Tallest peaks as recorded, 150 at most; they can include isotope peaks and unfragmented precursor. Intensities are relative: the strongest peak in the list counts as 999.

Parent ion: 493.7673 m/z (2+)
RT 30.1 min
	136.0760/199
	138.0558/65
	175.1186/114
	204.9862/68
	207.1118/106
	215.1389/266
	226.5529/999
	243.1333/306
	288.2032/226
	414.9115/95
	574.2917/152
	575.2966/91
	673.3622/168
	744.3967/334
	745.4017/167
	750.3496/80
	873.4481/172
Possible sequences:
#1 IEAVGNDLR (confidence 0.99)
Modified residues: none; Error: +0.8 ppm; Bonds covered: 6 of 8; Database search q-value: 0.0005; Protein: PmbA protein (SAMN02745226_00398, A0A1M7S0E7); Organism: Fervidobacterium gondwanense; Precursor neutral mass: 985.520 Da; Order taken from the database: G5-D7
Peak annotations: [(175.1186, "y1"), (288.2032, "y2"), (574.2917, "y5"), (673.3622, "y6"), (744.3967, "y7"), (873.4481, "y8"), (243.1333, "b2"), (215.1389, "a2"), (575.2966, "y5 iso1"), (745.4017, "y7 iso1")]

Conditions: Species of origin: Fervidobacterium gondwanense DSM 13020. Sample conditions: strain: DSM 13020; genome: CP126501. The protein sample was treated with trypsin for digestion. For these measurements the instrument was Orbitrap Exploris 480.